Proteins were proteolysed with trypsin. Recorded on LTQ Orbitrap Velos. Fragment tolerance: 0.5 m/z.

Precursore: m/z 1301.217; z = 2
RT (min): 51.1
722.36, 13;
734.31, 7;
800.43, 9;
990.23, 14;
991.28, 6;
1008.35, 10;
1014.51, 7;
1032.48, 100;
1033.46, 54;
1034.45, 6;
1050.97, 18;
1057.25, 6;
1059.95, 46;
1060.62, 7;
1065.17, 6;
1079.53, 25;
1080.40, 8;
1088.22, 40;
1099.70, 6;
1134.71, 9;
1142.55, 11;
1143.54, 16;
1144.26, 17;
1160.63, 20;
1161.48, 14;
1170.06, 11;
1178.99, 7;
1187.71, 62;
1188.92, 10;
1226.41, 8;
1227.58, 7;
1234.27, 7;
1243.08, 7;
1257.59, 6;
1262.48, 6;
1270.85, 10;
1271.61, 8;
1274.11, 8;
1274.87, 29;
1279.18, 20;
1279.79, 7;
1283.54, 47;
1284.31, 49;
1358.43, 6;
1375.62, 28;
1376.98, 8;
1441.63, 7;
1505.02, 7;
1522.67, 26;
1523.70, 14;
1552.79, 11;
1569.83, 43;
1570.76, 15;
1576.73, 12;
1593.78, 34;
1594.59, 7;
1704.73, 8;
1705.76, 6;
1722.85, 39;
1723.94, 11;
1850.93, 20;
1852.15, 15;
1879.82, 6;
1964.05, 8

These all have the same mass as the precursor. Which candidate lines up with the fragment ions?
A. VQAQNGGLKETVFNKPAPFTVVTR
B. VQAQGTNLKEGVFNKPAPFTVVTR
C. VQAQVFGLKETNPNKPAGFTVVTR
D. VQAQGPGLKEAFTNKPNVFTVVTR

Best fit: D

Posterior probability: 99%
What each peak is:
722.36	y6
734.31	b8-NH3
1008.35	b10
1014.51	y9-H2O
1032.48	y9
1033.46	y9 M+1
1059.95	y19(2+)
1079.53	b11
1080.40	b11 M+1
1088.22	y20(2+)
1142.55	y10-H2O
1143.54	y10-NH3
1160.63	y10
1161.48	y10 M+1
1187.71	y22(2+)
1257.59	y11-NH3
1375.62	y12
1441.63	b14
1522.67	y13
1523.70	y13 M+1
1552.79	b15-NH3
1569.83	b15
1570.76	b15 M+1
1576.73	y14-NH3
1593.78	y14
1594.59	y14 M+1
1704.73	y15-H2O
1722.85	y15
1723.94	y15 M+1
1850.93	y16
1879.82	b18
1964.05	y17